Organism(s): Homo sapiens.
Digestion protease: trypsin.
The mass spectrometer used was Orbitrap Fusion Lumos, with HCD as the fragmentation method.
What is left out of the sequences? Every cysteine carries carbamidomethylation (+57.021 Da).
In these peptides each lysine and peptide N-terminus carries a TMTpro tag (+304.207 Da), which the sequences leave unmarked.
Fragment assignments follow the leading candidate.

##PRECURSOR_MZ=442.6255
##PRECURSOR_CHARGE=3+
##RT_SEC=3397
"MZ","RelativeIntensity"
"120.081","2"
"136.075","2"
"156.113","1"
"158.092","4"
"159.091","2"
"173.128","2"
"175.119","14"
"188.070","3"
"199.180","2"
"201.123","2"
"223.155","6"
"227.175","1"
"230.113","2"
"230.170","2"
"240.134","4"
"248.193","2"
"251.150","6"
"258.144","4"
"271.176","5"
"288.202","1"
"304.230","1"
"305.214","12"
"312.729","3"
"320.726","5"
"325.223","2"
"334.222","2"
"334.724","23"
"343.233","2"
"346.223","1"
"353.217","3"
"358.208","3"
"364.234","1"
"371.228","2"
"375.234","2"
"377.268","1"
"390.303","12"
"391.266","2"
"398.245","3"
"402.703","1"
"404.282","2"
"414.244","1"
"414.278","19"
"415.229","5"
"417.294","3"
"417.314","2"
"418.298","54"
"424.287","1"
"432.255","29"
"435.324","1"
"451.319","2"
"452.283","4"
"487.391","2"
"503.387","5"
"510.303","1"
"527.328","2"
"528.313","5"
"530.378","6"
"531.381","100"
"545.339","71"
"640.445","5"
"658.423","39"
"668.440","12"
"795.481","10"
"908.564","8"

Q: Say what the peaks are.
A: 175.119 y1; 288.202 y2; 375.234 y3; 432.255 y4; 545.339 y5; 658.423 y6; 795.481 y7; 398.245 y7++; 908.564 y8; 418.298 b1; 531.381 b2; 668.440 b3; 334.724 b3++; 391.266 b4++; 158.092 y1-NH3; 271.176 y2-NH3; 358.208 y3-NH3; 414.244 y4-H2O; 415.229 y4-NH3; 527.328 y5-H2O; 528.313 y5-NH3; 390.303 a1; 503.387 a2; 640.445 a3; 173.128 int SI-CO; 199.180 int IL-CO; 201.123 int SI; 223.155 int LH-CO; 227.175 int IL; 240.134 int LGS-H2O; 251.150 int LH; 258.144 int LGS; 364.234 int LHI; 371.228 int ILGS; 305.214 cleaved tag

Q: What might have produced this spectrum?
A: ILHILGSIR (0.99)

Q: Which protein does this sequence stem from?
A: Actin-related protein 10 (ACTR10, Q9NZ32), residues 255 to 263.